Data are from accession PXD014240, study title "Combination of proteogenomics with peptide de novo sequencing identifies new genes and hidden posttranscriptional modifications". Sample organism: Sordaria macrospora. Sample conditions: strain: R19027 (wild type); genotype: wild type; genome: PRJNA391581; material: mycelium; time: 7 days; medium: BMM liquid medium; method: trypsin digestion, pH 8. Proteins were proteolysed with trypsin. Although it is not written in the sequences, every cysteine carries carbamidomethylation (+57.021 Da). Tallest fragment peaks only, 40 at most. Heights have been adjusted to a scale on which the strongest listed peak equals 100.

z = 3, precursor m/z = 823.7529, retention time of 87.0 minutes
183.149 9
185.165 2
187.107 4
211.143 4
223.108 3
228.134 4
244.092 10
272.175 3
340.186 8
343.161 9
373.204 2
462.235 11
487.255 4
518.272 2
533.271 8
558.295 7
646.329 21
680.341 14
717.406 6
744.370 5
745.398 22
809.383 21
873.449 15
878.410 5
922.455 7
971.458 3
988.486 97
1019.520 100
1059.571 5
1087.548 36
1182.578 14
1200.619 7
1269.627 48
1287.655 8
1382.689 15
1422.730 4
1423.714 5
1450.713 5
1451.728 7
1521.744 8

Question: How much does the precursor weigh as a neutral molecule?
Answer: 2468.237 Da, found by subtracting 1.00728 from the m/z and multiplying the difference by 3.

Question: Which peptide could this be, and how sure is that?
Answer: {"VRDFQVQDVISYPIEFAWEK": 0.99}

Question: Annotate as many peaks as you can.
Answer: internal PI-CO = 183.15, internal PI = 211.14, y3-NH3(2+) = 223.11, internal QV = 228.13, internal QD = 244.09, internal PIE = 340.19, internal VQD = 343.16, b6(2+) = 373.20, y3 = 462.24, internal PIEF = 487.26, b4 = 518.27, y4 = 533.27, internal PIEFA = 558.30, b5 = 646.33, y5 = 680.34, a6 = 717.41, internal PIEFAW = 744.37, b6 = 745.40, y6 = 809.38, b7 = 873.45, y7 = 922.46, b8-NH3 = 971.46, b8 = 988.49, y8 = 1019.52, b9 = 1087.55, y9 = 1182.58, b10 = 1200.62, y10 = 1269.63, b11 = 1287.66, y11 = 1382.69, a12 = 1422.73, b12 = 1450.71, b12+i = 1451.73

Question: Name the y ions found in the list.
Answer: y3, y4, y5, y6, y7, y8, y9, y10 and y11.

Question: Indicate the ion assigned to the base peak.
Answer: The peak at m/z 1019.520 is y8: the last 8 residues (PIEFAWEK), charge 1+.

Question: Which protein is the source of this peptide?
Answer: Heat shock protein Hsp88 (SMACR_01721, A0A8S8ZYJ1), residues 387 to 406.